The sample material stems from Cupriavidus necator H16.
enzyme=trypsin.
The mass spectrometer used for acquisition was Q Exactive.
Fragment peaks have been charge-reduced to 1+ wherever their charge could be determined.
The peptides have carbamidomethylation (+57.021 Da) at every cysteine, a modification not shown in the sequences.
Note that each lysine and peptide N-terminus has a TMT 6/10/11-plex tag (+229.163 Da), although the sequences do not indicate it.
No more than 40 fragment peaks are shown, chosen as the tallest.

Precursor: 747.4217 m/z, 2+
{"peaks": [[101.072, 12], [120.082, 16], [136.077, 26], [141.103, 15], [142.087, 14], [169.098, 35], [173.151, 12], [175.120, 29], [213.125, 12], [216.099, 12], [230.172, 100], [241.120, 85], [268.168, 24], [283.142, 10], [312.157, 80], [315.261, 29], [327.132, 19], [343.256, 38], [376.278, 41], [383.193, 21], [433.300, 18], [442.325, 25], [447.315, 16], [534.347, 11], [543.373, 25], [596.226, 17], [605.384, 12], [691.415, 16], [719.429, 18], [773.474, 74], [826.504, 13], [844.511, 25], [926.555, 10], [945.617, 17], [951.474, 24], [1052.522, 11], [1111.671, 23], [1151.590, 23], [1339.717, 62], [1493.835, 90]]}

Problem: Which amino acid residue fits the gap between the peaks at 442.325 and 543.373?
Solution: The residue matching the gap of 101.048 is threonine (T), residue mass 101.048.

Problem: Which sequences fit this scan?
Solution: LVTPGQTYVMR
Match confidence: 99%
Alternative assignments: none

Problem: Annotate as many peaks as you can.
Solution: 230.172: tag ion; 1493.835: p; 343.256: b1; 315.261: a1; 175.120: y1; 136.077: immonium Y; 543.373: b3; 442.325: b2; 951.474: y8; 1151.590: y10; 101.072: immonium Q; 1052.522: y9; 926.555: b7; 283.142: int. PGQ

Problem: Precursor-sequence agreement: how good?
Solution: The error is +0.9 ppm relative to the theoretical m/z of 747.4210.

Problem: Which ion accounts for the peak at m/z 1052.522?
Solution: At m/z 1052.522 the ion is y9, which denotes the last 9 residues (TPGQTYVMR), charge 1+.

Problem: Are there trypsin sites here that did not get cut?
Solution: No.

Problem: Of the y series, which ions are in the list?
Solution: y1, y8, y9 and y10.